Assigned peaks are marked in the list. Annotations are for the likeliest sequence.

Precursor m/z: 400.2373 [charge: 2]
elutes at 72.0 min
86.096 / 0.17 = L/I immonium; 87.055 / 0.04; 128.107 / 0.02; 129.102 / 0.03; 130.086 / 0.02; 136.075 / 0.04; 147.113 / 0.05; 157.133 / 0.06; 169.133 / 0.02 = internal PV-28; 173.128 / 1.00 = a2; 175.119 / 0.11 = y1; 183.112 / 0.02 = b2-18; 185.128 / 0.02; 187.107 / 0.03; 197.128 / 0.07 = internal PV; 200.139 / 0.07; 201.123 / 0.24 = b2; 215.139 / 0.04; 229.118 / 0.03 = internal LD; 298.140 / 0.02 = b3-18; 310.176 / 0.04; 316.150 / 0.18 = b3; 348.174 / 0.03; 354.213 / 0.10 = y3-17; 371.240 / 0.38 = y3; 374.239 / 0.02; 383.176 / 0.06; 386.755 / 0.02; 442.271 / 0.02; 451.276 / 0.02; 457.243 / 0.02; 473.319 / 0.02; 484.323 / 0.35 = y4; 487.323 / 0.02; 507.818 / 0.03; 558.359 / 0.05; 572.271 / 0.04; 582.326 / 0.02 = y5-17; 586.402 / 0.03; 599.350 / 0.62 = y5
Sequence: SLDIPVR (confidence 0.99)
Mods: none | Monoisotopic mass: 798.4600 Da | Precursor mass error: +0.1 ppm | Intensity explained: 80%

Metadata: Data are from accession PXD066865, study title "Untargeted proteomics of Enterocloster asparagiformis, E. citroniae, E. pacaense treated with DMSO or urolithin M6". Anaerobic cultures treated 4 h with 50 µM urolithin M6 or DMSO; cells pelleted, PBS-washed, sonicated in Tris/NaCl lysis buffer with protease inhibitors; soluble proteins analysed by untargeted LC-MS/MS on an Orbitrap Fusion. Experimental condition: material: cell lysate; treatment: vehicle (DMSO); time: 4 h. Digestion of the proteins employed trypsin. Spectra from Orbitrap Fusion.